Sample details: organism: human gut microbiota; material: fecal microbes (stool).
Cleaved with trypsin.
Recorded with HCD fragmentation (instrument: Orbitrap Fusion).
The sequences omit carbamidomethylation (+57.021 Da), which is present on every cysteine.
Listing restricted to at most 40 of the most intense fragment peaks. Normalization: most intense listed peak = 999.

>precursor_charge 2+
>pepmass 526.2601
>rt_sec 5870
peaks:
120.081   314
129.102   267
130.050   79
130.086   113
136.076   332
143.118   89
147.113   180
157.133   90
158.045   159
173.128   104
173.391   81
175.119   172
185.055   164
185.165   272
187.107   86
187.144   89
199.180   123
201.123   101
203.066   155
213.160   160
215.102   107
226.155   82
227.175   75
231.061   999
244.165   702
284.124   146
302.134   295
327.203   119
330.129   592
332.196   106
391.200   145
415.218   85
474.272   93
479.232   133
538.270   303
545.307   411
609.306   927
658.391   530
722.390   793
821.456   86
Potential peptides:
  DDVLAFM[Oxidation]PK 0.99
Calculated monoisotopic mass: 1050.5056 Da; Precursor error: +0.1 ppm; Share of listed intensity explained: 81%; Bonds covered: 7 of 8; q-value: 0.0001; Stretches of unproven order: none
Peak labels:
y1 147.113
y2 244.165
y3 391.200
y4 538.270
y5 609.306
y6 722.390
y7 821.456
b2 231.061
b3 330.129
y1-H2O 129.102
y1-NH3 130.086
y2-H2O 226.155
y3-CH4SO 327.203
y4-CH4SO 474.272
y5-CH4SO 545.307
y6-CH4SO 658.391
a2 203.066
a3 302.134
int VL-CO 185.165
int DV-CO 187.107
int VL 213.160
int DV 215.102
int LAF 332.196
int LAFM[Oxidation] 479.232
F immonium 120.081